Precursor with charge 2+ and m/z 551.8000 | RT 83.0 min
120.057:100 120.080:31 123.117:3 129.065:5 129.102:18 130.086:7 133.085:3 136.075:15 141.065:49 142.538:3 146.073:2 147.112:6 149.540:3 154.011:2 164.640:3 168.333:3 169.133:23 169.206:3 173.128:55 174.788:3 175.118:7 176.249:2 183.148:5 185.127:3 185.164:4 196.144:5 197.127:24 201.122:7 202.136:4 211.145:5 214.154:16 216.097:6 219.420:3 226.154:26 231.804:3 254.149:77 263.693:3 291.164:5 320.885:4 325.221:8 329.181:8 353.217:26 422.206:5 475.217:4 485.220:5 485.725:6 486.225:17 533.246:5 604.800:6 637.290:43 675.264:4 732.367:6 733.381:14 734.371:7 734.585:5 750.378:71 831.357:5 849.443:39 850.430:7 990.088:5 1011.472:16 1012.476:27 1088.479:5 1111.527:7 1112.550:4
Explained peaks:
147.112,y1 +K
291.164,y3 +GS
422.206,y4 +M
637.290,y6 +SQ
750.378,y7 +I
849.443,y8 +V
141.065,b1 +[Carbamyl]-P
254.149,b2 +L
353.217,b3 +V
129.102,y1-H2O
130.086,y1-NH3
732.367,y7-H2O
226.154,a2
325.221,a3
173.128,internal-IS-CO
201.122,internal-IS
216.097,internal-SQ
329.181,internal-ISQ
Sequence: [Carbamyl]-PLVISQMGSK (prob. 99%)
Mods: carbamylation on the N-terminus | Matched intensity: 51% | Species: Homo sapiens | Residues whose order the peaks leave open: S5-Q6, G8-S9

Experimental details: Organism of origin: Homo sapiens. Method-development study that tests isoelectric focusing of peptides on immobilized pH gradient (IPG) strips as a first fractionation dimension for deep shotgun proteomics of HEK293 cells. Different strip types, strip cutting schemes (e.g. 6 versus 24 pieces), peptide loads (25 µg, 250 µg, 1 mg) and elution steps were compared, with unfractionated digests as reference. Recorded for this sample: run type: fraction series; strain: HEK293; material: cells; dose: 1 mg peptide; fraction: 04. Digested with trypsin. MS/MS fragmentation: HCD.